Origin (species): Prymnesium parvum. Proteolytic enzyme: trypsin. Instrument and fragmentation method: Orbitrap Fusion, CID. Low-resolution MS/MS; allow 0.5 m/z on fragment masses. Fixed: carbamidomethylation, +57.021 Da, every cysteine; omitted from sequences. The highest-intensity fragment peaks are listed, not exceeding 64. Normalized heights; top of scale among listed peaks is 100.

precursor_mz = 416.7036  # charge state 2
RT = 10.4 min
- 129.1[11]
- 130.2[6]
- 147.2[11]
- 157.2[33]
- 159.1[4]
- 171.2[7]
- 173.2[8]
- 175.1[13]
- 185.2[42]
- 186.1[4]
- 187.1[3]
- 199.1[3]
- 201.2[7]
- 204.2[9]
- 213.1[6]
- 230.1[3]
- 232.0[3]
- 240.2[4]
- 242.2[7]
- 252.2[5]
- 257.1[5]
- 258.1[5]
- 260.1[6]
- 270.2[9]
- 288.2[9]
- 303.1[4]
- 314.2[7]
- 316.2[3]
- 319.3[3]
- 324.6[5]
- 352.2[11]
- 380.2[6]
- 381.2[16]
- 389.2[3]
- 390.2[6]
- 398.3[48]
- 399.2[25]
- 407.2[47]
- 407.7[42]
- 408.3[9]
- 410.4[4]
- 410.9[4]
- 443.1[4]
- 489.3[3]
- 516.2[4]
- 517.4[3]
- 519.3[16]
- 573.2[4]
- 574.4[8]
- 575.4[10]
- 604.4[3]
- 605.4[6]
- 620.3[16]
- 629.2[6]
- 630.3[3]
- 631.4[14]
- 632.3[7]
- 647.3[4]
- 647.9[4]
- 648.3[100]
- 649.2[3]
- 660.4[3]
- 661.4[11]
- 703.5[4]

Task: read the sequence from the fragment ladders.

For precursor m/z 416.7036 and charge 2+: neutral mass 831.393 Da.

y series | from C-terminus | start H2O + H+ (19.018):
y1 147.2: +128.2 = K/Q
y2 204.2: +57.0 = G
y3 319.3: +115.1 = D
y4 390.2: +70.9 = A
y5 519.3: +129.1 = E
y6 648.3: +129.0 = E
MH+ minus the last y ion: 184.1 = a gap consistent with A + L/I, or P + S

The b series is read from the N-terminus and starts from a proton (1.007):
b2 185.2: +184.2 = a gap consistent with A + L/I, or P + S
b3 314.2: +129.0 = E
b? 629.2: +315.0 = a gap consistent with E + W
From the final b ion to the full peptide (MH+, water subtracted): 185.2 = a gap consistent with A + N, or G + K/Q

These singly charged ions give only part of the sequence: {184.2}EEADG(K/Q).

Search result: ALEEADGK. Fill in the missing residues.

AL accounts for the 184.2 gap (calc. 184.121).
Whole peptide: calculated 831.397 Da, measured 831.393.

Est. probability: 0.99
Annotation: 147.2 [y1 +K]; 204.2 [y2 +G]; 319.3 [y3 +D]; 390.2 [y4 +A]; 519.3 [y5 +E]; 648.3 [y6 +E]; 381.2 [y7++ +L]; 185.2 [b2 +AL]; 314.2 [b3 +E]; 629.2 [b6 +EAD]; 129.1 [y1-H2O]; 631.4 [y6-NH3]; 157.2 [a2]; 407.7 [parent-H2O++]; 632.3 [y6-NH3 isotope]; 649.2 [y6 isotope]